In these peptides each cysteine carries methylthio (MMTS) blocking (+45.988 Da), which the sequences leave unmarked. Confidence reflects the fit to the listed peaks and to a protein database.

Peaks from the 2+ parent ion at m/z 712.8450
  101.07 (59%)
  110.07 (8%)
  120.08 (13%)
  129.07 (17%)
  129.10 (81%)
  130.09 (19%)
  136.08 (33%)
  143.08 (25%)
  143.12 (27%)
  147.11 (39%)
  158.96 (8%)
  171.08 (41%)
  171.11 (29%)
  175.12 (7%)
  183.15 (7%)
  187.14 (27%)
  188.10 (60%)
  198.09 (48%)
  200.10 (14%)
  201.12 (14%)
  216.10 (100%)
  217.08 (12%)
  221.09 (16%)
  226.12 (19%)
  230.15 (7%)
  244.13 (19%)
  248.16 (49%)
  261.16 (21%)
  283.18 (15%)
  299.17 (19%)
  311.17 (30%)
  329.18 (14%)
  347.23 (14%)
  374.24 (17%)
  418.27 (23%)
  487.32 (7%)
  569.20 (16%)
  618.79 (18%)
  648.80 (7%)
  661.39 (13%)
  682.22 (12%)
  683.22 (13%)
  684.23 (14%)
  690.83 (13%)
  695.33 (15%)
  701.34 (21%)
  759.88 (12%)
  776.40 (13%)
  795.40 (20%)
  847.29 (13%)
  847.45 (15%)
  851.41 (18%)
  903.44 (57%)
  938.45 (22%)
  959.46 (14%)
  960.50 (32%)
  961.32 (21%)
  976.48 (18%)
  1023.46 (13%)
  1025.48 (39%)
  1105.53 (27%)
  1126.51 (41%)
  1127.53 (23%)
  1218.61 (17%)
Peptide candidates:
1. VAQTSSCNTLLNK, probability 99%
Modified residues: only the fixed ones
Formula: C57H101N17O21S2
Monoisotopic mass: 1423.6799 Da
Precursor error: -3.1 ppm
Matched intensity: 33%
Bonds covered: 8 of 12
Interpreted peaks: 147.11 y1 +K; 261.16 y2 +N; 374.24 y3 +L; 487.32 y4 +L; 851.41 y7 +CNT; 1025.48 y9 +SS; 1126.51 y10 +T; 171.11 b2 +VA; 299.17 b3 +Q; 129.10 y1-18; 130.09 y1-17; 244.13 y2-17; 618.79 y11-18^2; 143.12 a2; 311.17 int. NTL-18; 329.18 int. NTL; 101.07 immonium Q

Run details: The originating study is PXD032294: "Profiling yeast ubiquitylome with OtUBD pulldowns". Taxonomy: Saccharomyces cerevisiae. Sample details: material: whole cell lysate, affinity pulldown eluate; medium: YPD; time: mid-exponential phase. Proteolysis was carried out with trypsin. Tandem mass spectra were obtained on Q Exactive.